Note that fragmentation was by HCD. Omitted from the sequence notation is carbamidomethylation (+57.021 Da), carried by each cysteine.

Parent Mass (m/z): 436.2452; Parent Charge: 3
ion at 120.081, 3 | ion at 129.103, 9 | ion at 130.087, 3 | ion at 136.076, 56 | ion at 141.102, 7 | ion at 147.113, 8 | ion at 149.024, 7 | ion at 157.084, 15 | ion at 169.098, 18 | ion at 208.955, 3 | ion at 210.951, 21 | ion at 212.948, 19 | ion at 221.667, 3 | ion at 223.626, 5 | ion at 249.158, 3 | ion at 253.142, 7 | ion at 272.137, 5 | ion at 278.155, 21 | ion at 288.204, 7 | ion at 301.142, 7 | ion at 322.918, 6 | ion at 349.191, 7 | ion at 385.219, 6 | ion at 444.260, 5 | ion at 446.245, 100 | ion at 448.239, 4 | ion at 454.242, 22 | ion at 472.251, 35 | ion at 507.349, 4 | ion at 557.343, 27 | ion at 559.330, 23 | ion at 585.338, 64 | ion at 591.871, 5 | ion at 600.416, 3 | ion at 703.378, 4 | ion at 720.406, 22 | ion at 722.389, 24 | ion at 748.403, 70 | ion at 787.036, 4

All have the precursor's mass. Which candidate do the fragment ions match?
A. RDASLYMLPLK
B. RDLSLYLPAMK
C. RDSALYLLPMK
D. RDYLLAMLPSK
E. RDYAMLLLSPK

Answer: B
Matched b and y ion counts: 2 for A, 12 for B, 3 for C, 2 for D and 2 for E.

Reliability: confident
Explained peaks: 129.103 [y1-H2O] | 130.087 [y1-NH3] | 136.076 [immonium Y] | 141.102 [int. PA-CO] | 147.113 [y1] | 169.098 [int. PA] | 223.626 [y4 2+] | 272.137 [b2] | 278.155 [y2] | 349.191 [y3] | 385.219 [b3] | 444.260 [a4] | 446.245 [y4] | 454.242 [b4-H2O] | 472.251 [b4] | 557.343 [a5] | 559.330 [y5] | 585.338 [b5] | 720.406 [a6] | 722.389 [y6] | 748.403 [b6]